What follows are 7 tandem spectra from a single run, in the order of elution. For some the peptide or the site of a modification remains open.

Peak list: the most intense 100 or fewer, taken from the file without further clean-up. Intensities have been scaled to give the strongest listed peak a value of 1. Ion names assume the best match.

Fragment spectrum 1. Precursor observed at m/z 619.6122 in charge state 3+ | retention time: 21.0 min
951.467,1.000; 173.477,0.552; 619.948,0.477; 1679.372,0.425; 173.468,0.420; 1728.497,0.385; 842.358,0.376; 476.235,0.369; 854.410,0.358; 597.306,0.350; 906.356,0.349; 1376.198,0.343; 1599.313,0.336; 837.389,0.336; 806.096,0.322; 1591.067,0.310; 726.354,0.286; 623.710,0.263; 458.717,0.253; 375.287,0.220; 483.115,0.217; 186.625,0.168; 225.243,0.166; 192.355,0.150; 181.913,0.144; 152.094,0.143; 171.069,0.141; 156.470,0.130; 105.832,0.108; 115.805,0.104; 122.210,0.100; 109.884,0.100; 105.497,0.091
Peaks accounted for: 951.467 y8, 842.358 b8-CH4SO, 476.235 y8²⁺, 854.410 y7, 597.306 y5, 906.356 b8, 837.389 y7-NH3, 726.354 y6
Peptide call: GGEERM(+15.99)ETPQEDHLRG
Conf.: 90%

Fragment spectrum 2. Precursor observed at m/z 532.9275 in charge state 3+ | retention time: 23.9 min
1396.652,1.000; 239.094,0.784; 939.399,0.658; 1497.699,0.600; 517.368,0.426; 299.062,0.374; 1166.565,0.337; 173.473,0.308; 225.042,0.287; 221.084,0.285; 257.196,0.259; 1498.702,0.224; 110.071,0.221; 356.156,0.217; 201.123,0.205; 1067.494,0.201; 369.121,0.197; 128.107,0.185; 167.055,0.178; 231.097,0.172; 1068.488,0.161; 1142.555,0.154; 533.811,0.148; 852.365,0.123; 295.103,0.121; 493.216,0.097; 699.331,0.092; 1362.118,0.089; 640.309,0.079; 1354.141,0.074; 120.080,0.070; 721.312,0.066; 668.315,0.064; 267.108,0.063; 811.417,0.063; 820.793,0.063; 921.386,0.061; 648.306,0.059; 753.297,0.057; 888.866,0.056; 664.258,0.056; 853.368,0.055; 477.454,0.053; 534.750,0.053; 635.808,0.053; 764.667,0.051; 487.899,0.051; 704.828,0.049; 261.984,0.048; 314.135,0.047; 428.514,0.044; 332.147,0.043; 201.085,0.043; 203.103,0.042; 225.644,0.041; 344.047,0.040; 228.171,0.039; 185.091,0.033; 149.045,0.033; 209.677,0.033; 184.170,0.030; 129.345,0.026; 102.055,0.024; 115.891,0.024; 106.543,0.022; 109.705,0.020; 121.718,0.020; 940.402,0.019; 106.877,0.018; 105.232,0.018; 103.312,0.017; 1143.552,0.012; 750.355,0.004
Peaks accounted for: 1396.652 y12, 939.399 y8, 1497.699 y13, 1166.565 y10, 1498.702 y13 M+1, 110.071 immonium H, 356.156 y3, 201.123 b2, 1067.494 y9, 231.097 int(TE), 852.365 y7, 493.216 y4, 267.108 int(HE), 921.386 y8-H2O, 648.306 y11²⁺, 753.297 y6, 853.368 y7 M+1, 314.135 int(TTE-H2O), 332.147 int(TTE), 201.085 y2-H2O, 203.103 int(TT), 228.171 int(VK), 185.091 int(TT-H2O), 102.055 immonium E, 940.402 y8 M+1
Peptide call: VTTEVKSVEMHHEA
Conf.: 99%

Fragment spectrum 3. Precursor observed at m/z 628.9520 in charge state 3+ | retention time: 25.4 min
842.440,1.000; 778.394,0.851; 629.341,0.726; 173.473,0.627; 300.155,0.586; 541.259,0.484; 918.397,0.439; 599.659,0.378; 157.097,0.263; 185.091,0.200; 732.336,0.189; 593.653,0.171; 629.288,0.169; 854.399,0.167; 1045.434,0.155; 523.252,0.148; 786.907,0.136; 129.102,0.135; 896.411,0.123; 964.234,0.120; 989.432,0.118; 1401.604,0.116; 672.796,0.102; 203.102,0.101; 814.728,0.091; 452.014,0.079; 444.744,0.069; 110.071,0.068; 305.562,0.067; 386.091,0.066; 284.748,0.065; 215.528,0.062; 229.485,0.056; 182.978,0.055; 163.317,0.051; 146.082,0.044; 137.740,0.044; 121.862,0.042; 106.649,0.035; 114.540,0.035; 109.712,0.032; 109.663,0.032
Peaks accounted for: 300.155 y3, 541.259 b6, 918.397 y8, 157.097 a2, 185.091 b2, 732.336 y6, 854.399 y8-CH4SO, 523.252 b6-H2O, 896.411 b11, 989.432 y9, 672.796 y14²⁺, 203.102 y2
Peptide call: SPPSTAPGGSGAGEERM(+15.99)PPS
Conf.: 90%

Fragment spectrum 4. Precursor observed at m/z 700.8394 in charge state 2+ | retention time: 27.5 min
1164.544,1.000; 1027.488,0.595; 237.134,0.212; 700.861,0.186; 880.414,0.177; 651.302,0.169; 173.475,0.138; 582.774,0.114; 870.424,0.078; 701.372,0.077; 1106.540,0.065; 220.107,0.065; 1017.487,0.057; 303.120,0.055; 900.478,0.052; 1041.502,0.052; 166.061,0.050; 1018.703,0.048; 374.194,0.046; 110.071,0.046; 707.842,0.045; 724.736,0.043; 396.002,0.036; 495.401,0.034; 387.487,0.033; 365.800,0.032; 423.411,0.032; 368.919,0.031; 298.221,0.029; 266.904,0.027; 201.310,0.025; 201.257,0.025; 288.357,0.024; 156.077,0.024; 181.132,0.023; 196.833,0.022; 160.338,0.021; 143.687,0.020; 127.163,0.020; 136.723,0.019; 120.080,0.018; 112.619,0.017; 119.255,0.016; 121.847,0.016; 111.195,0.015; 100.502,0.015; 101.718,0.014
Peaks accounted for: 1164.544 y10, 1027.488 y9, 237.134 b2, 880.414 y8, 651.302 y11²⁺, 582.774 y10²⁺, 1106.540 b10, 374.194 b3, 110.071 immonium H, 120.080 immonium F
Peptide call: VHHFARAASEFE
Conf.: 90%

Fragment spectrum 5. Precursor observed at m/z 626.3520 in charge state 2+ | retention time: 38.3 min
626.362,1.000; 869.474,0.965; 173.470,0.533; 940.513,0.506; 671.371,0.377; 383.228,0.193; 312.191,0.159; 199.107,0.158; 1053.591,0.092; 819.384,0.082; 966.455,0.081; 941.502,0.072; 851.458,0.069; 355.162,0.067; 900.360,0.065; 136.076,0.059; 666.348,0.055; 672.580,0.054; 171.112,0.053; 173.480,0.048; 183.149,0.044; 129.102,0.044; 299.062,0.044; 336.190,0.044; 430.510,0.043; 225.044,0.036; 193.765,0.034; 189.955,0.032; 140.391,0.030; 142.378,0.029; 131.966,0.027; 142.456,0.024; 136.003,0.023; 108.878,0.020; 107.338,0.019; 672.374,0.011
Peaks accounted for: 869.474 y8, 940.513 y9, 671.371 y6, 383.228 b4, 312.191 b3, 199.107 b2, 1053.591 y10, 851.458 y8-H2O, 355.162 int(PEQ), 666.348 int(PTPEQI), 171.112 a2, 129.102 y1-H2O, 336.190 y6²⁺, 672.374 y6 M+1
Peptide call: TPIAPTPEQIGK
Conf.: 90%

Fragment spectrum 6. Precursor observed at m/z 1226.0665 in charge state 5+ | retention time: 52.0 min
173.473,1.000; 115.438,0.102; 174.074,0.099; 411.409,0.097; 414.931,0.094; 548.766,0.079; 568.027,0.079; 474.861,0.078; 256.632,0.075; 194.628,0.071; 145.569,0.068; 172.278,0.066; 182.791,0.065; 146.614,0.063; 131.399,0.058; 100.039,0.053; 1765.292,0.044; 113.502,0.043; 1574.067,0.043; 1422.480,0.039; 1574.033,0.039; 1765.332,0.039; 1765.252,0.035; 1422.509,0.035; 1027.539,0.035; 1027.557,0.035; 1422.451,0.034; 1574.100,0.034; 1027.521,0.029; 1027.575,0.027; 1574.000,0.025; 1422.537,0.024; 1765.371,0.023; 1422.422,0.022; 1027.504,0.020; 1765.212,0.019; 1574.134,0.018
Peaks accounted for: nothing assigned
Peptide call: no peptide assigned

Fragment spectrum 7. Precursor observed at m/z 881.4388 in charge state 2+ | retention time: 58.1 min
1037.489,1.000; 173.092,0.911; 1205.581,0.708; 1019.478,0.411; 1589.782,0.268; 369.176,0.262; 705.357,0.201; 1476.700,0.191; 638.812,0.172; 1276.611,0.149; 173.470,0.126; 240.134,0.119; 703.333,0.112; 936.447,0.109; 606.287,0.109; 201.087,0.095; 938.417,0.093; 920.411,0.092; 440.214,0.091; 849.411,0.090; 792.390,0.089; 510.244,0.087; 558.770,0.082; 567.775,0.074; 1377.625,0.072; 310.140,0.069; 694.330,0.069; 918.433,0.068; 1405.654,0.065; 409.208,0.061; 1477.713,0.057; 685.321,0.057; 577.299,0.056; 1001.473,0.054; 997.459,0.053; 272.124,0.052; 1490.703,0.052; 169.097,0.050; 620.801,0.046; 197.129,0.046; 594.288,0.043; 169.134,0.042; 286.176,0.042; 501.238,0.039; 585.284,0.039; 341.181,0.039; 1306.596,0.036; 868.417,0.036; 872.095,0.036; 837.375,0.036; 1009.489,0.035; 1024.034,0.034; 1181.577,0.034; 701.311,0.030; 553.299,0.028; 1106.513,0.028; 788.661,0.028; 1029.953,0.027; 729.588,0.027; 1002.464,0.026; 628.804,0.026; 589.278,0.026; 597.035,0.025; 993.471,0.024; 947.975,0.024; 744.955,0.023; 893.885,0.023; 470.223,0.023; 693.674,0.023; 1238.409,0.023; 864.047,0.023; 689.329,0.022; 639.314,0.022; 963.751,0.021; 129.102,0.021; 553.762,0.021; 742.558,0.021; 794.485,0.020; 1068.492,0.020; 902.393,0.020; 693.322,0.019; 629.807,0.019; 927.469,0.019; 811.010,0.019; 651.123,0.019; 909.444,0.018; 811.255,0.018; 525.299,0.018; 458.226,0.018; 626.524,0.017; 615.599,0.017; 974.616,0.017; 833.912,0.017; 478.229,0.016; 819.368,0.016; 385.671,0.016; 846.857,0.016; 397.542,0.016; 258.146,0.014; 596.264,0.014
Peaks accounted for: 1037.489 b11, 173.092 y2, 1205.581 b13, 1019.478 b11-H2O, 1589.782 b17, 369.176 int(PAAE), 705.357 b7, 1476.700 b16, 1276.611 b14, 240.134 int(PAA), 936.447 b10, 606.287 int(PPDPAQ), 201.087 int(AE), 440.214 int(PAAEA), 849.411 b9, 792.390 b8, 310.140 int(PPD), 918.433 b10-H2O, 1405.654 b15, 409.208 b4, 1477.713 b16 M+1, 577.299 b6, 272.124 int(AAE), 169.097 int(PA), 197.129 b2, 169.134 a2, 286.176 y3, 341.181 int(TPAA), 1009.489 a11, 553.299 int(PAAEAL), 478.229 int(PPDPA), 596.264 int(PDPAQS)
Peptide call: VPPDPAQSGSTPAAEALPG
Conf.: 95%

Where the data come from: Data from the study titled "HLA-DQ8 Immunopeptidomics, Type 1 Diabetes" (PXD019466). Organism: Homo sapiens. Conditions of this sample: material: B lymphoblastoid cells (EBV-transformed), HLA-DQ8 immunopurified peptides; extract: anti-HLA-DQ immunoaffinity, acid elution. Digestion enzyme: none used. What were the spectra measured on? Orbitrap Fusion.